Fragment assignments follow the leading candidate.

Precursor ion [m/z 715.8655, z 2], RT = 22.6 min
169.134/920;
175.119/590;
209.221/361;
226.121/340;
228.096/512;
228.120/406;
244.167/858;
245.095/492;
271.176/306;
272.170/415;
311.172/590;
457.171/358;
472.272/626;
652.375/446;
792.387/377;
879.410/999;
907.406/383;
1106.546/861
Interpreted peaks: y10 at 1106.55; y1 at 175.12; int PVN at 311.17; y7 at 792.39; b3 at 226.12
Candidate sequences:
#1 GAPVNISSSD[Carbamidomethyl]LTGR - 35%

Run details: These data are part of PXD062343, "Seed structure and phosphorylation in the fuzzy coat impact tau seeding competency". Species of origin: Homo sapiens. Digestion of the proteins employed trypsin. Data were collected with HCD fragmentation on Orbitrap Exploris 480.